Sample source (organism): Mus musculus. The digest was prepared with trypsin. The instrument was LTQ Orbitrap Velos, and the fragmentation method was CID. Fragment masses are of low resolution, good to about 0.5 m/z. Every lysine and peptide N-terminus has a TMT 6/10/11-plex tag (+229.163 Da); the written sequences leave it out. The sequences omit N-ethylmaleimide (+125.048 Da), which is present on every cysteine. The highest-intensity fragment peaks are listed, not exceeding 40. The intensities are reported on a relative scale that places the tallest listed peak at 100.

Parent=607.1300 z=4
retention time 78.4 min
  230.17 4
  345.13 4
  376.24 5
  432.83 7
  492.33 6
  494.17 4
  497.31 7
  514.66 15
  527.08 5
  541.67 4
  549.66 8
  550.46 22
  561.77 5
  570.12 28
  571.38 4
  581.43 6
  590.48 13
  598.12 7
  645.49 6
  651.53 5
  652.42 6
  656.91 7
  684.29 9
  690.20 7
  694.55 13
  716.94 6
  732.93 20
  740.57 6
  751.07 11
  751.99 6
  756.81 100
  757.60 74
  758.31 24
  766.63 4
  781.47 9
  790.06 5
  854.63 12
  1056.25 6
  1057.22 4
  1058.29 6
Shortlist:
#1 DIILYVKEEMKK, 0.99
Elemental formula: C101[13C]16H197N19[15N]4O28S
Theoretical neutral mass: 2424.4837 Da
Mass error: +2.9 ppm
Matched intensity: 18%
Bonds covered: 9 of 11
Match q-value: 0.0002
Source protein: eIF5-mimic protein 2 (Bzw1, Q9CQC6)
Location: 273-284
Precursor neutral mass: 2424.491 Da
Order not shown by the fragments: L4-Y5, M10-K11
Peak identities: [(345.13, "b1"), (376.24, "y1"), (432.83, "y3++"), (494.17, "y6+++"), (497.31, "y4++"), (571.38, "b3"), (652.42, "b7++"), (656.91, "y10+++"), (684.29, "b4 or b11+++"), (694.55, "y11+++"), (716.94, "b8++"), (740.57, "y6++"), (781.47, "b9++"), (790.06, "y7++")]